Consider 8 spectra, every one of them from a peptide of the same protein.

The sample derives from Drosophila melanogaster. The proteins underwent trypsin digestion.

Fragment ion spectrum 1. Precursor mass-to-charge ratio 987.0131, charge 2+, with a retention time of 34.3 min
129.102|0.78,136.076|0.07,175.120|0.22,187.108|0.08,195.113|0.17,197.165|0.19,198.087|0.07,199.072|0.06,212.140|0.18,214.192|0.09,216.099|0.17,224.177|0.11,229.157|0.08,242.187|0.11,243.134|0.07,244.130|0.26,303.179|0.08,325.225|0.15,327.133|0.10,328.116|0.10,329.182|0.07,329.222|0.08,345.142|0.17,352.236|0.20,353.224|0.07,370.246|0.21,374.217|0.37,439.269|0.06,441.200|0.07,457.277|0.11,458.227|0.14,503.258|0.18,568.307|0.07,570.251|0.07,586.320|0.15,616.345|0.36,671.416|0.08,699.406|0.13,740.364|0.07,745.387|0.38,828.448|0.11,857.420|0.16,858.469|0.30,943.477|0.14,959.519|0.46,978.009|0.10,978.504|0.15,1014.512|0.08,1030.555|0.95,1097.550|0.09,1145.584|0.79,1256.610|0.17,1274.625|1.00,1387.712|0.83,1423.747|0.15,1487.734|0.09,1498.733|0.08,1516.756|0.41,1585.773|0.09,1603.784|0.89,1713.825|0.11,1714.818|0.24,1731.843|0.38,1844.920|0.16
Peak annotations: 175.120 y1 +R | 303.179 y2 +Q | 374.217 y3 +A | 503.258 y4 +E | 616.345 y5 +L | 745.387 y6 +E | 858.469 y7 +I | 959.519 y8 +T | 1030.555 y9 +A | 1145.584 y10 +D | 1274.625 y11 +E | 1387.712 y12 +L | 1516.756 y13 +E | 1603.784 y14 +S | 1731.843 y15 +Q | 1844.920 y16 +I | 242.187 b2 +KI | 370.246 b3 +Q | 457.277 b4 +S | 586.320 b5 +E | 699.406 b6 +L | 828.448 b7 +E | 943.477 b8 +D | 1014.512 b9 +A | 1256.610 y11-H2O | 1498.733 y13-H2O | 1585.773 y14-H2O | 1713.825 y15-H2O | 1714.818 y15-NH3 | 857.420 y15-H2O 2+ | 224.177 b2-H2O | 352.236 b3-H2O | 439.269 b4-H2O | 568.307 b5-H2O | 1097.550 b10-H2O | 214.192 a2 | 978.009 prec-H2O 2+ | 978.504 prec-NH3 2+ | 198.087 internal-QS-H2O | 216.099 internal-QS | 243.134 internal-EL | 327.133 internal-QSE-H2O | 329.182 internal-IQS | 345.142 internal-QSE | 458.227 internal-IQSE
Peptide: KIQSELEDATIELEAQR
Confidence in the match: confident, 99%

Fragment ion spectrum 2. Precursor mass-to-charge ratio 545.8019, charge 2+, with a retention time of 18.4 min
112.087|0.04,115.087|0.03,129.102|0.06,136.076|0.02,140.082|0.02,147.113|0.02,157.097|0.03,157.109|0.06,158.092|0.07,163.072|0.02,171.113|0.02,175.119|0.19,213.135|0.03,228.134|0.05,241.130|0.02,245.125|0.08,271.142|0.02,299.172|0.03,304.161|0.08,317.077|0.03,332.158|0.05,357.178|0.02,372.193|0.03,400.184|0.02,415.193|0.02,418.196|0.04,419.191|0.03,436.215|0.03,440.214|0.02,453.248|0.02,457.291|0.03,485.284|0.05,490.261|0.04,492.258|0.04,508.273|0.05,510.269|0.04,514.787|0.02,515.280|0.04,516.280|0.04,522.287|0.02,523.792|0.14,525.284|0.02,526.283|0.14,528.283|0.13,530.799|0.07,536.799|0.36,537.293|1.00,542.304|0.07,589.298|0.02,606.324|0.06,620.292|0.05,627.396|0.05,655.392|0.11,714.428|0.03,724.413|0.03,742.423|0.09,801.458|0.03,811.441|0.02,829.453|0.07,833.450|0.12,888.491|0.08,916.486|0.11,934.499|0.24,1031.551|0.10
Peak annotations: 175.119 y1 +R | 436.215 y4 +SSS | 606.324 y6 +GL | 833.450 y9 +GGI | 934.499 y10 +T | 485.284 b5 | 542.304 b6 +G | 655.392 b7 +L | 742.423 b8 +S | 829.453 b9 +S | 916.486 b10 +S | 157.109 y1-H2O | 158.092 y1-NH3 | 245.125 y2-NH3 | 332.158 y3-NH3 | 419.191 y4-NH3 | 589.298 y6-NH3 | 241.130 b2-NH3 | 525.284 b6-NH3 | 724.413 b8-H2O | 811.441 b9-H2O | 457.291 a5 | 627.396 a7 | 714.428 a8 | 801.458 a9 | 888.491 a10 | 536.799 prec-H2O 2+ | 537.293 prec-NH3 2+ | 171.113 internal-GI | 228.134 internal-GGI | 112.087 R-NH3 immonium
Peptide: RTGGIGLSSSR
Confidence in the match: confident, 99%

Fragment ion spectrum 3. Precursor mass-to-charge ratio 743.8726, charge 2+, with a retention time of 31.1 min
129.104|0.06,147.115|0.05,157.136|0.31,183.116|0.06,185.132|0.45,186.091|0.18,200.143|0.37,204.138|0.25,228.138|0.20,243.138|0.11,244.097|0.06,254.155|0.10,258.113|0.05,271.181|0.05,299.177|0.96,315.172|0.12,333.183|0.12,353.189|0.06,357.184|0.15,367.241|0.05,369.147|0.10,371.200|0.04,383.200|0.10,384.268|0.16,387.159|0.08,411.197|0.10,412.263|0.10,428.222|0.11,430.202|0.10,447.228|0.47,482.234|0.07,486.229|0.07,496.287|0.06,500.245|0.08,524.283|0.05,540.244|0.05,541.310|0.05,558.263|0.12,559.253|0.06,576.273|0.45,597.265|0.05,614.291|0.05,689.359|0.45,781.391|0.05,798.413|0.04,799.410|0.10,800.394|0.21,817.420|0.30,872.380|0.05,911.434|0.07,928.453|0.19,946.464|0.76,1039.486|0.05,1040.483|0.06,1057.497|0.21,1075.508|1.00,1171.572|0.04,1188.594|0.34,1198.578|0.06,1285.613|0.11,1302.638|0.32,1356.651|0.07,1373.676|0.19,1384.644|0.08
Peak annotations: 147.115 y1 +K | 204.138 y2 +G | 333.183 y3 +E | 447.228 y4 +N | 576.273 y5 +E | 689.359 y6 +L | 817.420 y7 +Q | 946.464 y8 +E | 1075.508 y9 +E | 1188.594 y10 +L | 1302.638 y11 +N | 1373.676 y12 +A | 185.132 b2 +IA | 299.177 b3 +N | 412.263 b4 +L | 541.310 b5 +E | 798.413 b7 +EQ | 129.104 y1-H2O | 315.172 y3-H2O | 430.202 y4-NH3 | 558.263 y5-H2O | 799.410 y7-H2O | 800.394 y7-NH3 | 928.453 y8-H2O | 1057.497 y9-H2O | 1171.572 y10-NH3 | 1285.613 y11-NH3 | 1356.651 y12-NH3 | 524.283 b5-NH3 | 781.391 b7-NH3 | 157.136 a2 | 271.181 a3 | 384.268 a4 | 186.091 internal-AN | 200.143 internal-NL-CO | 228.138 internal-NL | 243.138 internal-LE | 244.097 internal-EN | 258.113 internal-EQ | 353.189 internal-EQL-H2O | 357.184 internal-NLE | 369.147 internal-EEQ-H2O | 371.200 internal-EQL | 387.159 internal-EEQ | 428.222 internal-ANLE | 486.229 internal-NLEE | 500.245 internal-LEEQ
Peptide: IANLEEQLENEGK
Confidence in the match: confident, 99%

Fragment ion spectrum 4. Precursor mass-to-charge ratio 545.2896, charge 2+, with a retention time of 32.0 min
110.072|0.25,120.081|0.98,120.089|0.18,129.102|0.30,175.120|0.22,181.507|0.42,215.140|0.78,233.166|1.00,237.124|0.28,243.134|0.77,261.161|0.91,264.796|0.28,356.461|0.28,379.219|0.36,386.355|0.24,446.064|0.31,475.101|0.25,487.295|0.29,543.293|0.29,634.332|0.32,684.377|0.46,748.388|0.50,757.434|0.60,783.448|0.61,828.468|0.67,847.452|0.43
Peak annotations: 175.120 y1 +R | 487.295 y4 +QAL | 634.332 y5 +M[Oxidation] | 748.388 y6 +N | 847.452 y7 +V | 243.134 b2 +LE | 684.377 y6-CH4SO | 783.448 y7-CH4SO | 215.140 a2
Peptide: LEVNM[Oxidation]QALR
Confidence in the match: confident, 99%

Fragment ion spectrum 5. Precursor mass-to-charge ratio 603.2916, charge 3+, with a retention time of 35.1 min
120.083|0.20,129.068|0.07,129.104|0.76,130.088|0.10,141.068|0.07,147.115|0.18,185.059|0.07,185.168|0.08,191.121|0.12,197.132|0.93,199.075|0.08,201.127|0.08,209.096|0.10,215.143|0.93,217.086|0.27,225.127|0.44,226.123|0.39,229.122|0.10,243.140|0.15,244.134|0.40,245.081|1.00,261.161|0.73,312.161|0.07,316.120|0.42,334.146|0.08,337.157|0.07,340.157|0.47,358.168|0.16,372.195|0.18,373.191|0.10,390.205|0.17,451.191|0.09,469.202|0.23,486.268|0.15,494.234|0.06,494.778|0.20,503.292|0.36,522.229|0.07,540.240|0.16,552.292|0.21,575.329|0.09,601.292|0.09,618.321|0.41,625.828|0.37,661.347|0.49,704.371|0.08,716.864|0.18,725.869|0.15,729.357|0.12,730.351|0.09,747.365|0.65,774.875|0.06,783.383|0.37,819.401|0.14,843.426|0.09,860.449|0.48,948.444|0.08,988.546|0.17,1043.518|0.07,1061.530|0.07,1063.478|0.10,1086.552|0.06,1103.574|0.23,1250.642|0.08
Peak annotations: 147.115 y1 +K | 261.161 y2 +N | 390.205 y3 +E | 503.292 y4 +L | 618.321 y5 +D | 747.365 y6 +E | 860.449 y7 +I | 988.546 y8 +K | 494.778 y8 2+ | 1103.574 y9 +D | 552.292 y9 2+ | 1250.642 y10 +F | 625.828 y10 2+ | 661.347 y11 2+ +A | 725.869 y12 2+ +E | 783.383 y13 2+ +D | 243.140 b2 +EL | 358.168 b3 +D | 948.444 b8 | 1061.530 b9 +I | 129.104 y1-H2O | 130.088 y1-NH3 | 244.134 y2-NH3 | 372.195 y3-H2O | 486.268 y4-NH3 | 601.292 y5-NH3 | 729.357 y6-H2O | 843.426 y7-NH3 | 1086.552 y9-NH3 | 716.864 y12-H2O 2+ | 774.875 y13-NH3 2+ | 225.127 b2-H2O | 340.157 b3-H2O | 469.202 b4-H2O | 540.240 b5-H2O | 1043.518 b9-H2O | 215.143 a2 | 201.127 internal-LD-CO | 217.086 internal-DE-CO | 229.122 internal-LD | 245.081 internal-DE | 316.120 internal-DEA | 334.146 internal-AFD | 120.083 F immonium
Peptide: ELDEAFDKIEDLENK
Confidence in the match: confident, 99%

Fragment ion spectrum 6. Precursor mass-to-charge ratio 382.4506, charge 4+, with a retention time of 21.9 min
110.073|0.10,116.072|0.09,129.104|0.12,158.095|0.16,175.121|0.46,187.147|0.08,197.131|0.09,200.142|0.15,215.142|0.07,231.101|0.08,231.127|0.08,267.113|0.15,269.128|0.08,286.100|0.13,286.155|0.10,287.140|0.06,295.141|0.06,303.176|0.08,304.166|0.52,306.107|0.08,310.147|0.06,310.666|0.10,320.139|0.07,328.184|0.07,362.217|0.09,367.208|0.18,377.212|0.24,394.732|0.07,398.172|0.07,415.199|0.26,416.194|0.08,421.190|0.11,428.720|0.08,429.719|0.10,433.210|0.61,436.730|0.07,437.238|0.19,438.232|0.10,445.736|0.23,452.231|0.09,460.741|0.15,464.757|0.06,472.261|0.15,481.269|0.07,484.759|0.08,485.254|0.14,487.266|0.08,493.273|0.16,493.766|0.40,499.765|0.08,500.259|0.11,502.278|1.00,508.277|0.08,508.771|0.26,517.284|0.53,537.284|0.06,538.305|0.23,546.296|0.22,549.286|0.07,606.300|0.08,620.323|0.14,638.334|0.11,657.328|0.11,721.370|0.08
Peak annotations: 175.121 y1 +R | 304.166 y2 +E | 433.210 y3 +E | 546.296 y4 +L | 200.142 b2 +AK | 537.284 b5 +HEA | 638.334 b6 +T | 158.095 y1-NH3 | 286.155 y2-H2O | 287.140 y2-NH3 | 415.199 y3-H2O | 657.328 y5-H2O | 436.730 y7-NH3 2+ | 620.323 b6-H2O | 310.666 b6-H2O 2+ | 367.208 b7-H2O 2+ | 110.073 H immonium
Peptide: AKHEATITELEER
Confidence in the match: confident, 99%

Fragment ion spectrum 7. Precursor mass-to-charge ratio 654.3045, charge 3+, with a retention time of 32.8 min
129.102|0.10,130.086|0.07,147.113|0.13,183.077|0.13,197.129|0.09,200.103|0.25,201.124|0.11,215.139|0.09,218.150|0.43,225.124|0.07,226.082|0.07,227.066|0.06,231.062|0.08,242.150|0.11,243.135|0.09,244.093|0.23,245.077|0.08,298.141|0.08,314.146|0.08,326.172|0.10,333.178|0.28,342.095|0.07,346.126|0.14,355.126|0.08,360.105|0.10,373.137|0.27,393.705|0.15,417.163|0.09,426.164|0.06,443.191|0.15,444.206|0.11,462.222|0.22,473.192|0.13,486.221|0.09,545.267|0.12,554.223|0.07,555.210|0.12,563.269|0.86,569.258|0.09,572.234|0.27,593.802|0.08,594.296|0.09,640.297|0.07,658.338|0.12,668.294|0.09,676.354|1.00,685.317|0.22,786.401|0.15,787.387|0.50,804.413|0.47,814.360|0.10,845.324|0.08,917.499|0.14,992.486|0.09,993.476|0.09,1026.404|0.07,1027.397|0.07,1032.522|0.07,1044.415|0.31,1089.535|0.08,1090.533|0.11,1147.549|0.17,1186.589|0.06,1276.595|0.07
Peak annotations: 147.113 y1 +K | 218.150 y2 +A | 333.178 y3 +D | 462.222 y4 +E | 563.269 y5 +T | 676.354 y6 +L | 804.413 y7 +Q | 917.499 y8 +L | 1032.522 y9 +D | 1147.549 y10 +D | 1276.595 y11 +E | 200.103 b2 +AQ | 314.146 b3 +N | 443.191 b4 +E | 572.234 b5 +E | 685.317 b6 +L | 814.360 b7 +E | 1044.415 b9 +DD | 129.102 y1-H2O | 130.086 y1-NH3 | 201.124 y2-NH3 | 444.206 y4-H2O | 658.338 y6-H2O | 786.401 y7-H2O | 787.387 y7-NH3 | 393.705 y7-H2O 2+ | 183.077 b2-NH3 | 426.164 b4-NH3 | 554.223 b5-H2O | 555.210 b5-NH3 | 668.294 b6-NH3 | 1026.404 b9-H2O | 1027.397 b9-NH3 | 197.129 internal-LT-H2O | 215.139 internal-LT | 225.124 internal-EL-H2O | 226.082 internal-NE-H2O | 227.066 internal-ED-H2O | 231.062 internal-DD | 242.150 internal-LQ | 243.135 internal-EL | 244.093 internal-NE | 245.077 internal-ED | 342.095 internal-EDD-H2O | 346.126 internal-TED | 355.126 internal-NEE-H2O | 360.105 internal-EDD | 373.137 internal-NEE | 417.163 internal-TEDA | 473.192 internal-LEDD | 486.221 internal-NEEL
Peptide: AQNEELEDDLQLTEDAK
Confidence in the match: confident, 99%

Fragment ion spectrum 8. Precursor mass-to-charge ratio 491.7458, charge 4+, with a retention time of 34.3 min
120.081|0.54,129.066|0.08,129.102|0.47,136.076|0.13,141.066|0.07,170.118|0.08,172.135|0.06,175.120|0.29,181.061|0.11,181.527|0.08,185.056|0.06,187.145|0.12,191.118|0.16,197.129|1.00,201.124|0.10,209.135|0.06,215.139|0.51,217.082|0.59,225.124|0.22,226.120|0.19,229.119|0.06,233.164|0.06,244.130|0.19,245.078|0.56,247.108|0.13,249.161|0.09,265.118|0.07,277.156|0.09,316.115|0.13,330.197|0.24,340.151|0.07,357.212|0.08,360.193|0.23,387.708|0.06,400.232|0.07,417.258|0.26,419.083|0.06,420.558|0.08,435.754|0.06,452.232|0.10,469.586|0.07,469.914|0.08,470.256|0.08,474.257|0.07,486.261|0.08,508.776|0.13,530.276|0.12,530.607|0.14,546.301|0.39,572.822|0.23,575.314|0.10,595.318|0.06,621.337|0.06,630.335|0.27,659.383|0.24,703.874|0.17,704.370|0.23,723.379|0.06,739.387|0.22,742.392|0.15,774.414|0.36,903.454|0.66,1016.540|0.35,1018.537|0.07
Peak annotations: 175.120 y1 +R | 417.258 y3 +NK | 209.135 y3 2+ | 546.301 y4 +E | 659.383 y5 +L | 330.197 y5 2+ | 774.414 y6 +D | 387.708 y6 2+ | 903.454 y7 +E | 452.232 y7 2+ | 1016.540 y8 +I | 508.776 y8 2+ | 572.822 y9 2+ +K | 630.335 y10 2+ +D | 420.558 y10 3+ | 703.874 y11 2+ +F | 469.586 y11 3+ | 739.387 y12 2+ +A | 400.232 y3-NH3 | 621.337 y10-H2O 2+ | 225.124 b2-H2O | 340.151 b3-H2O | 215.139 a2 | 201.124 internal-LD-CO | 217.082 internal-DE-CO | 229.119 internal-LD | 244.130 internal-DK | 245.078 internal-DE | 316.115 internal-DEA | 357.212 internal-DKI | 120.081 F immonium | 704.370 y11 2+ isotope
Peptide: ELDEAFDKIEDLENKR
Confidence in the match: confident, 99%

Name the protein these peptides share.
Myosin heavy chain, non-muscle (zip, Q99323).